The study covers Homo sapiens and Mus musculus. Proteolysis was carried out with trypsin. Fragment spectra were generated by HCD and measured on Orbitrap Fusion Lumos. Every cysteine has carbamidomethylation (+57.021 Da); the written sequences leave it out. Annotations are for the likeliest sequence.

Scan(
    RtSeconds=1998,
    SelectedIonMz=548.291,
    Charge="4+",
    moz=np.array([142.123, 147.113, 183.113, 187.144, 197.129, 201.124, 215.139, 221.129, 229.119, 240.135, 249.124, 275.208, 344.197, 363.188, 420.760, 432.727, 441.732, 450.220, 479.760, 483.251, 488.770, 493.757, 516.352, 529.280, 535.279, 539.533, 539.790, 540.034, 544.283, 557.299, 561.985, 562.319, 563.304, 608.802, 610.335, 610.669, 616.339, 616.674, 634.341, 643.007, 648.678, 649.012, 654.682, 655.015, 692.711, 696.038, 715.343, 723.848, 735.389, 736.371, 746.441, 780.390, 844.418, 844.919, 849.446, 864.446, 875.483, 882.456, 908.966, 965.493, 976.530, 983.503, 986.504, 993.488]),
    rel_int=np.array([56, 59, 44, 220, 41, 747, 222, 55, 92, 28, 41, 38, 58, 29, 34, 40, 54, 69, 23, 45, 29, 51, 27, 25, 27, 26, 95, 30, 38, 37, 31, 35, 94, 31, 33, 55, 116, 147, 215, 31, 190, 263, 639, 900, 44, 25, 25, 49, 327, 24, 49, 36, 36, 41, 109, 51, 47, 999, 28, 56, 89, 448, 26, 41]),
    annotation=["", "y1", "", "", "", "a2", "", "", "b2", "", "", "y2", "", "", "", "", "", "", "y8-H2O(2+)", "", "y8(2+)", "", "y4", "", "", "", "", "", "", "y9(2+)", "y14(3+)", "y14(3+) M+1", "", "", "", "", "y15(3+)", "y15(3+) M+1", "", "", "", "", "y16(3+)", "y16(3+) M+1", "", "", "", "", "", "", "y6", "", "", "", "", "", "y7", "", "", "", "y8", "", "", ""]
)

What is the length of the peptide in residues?
Length: 18 residues.

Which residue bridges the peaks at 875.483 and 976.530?
That is a gap of 101.047, so it matches threonine (T) (residue mass 101.048).

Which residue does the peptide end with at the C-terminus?
The residue is lysine (K).

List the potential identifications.
DLDYTRTVLHTETEIQKK
Assignment confidence: very high
Likely co-fragmented peptide: ITFTALSSEK (2+, m/z 548.80): 215.14 (b2), 363.19 (y3), 450.22 (y4), 563.30 (y5), 634.34 (y6), 735.39 (y7), 882.46 (y8), 983.50 (y9)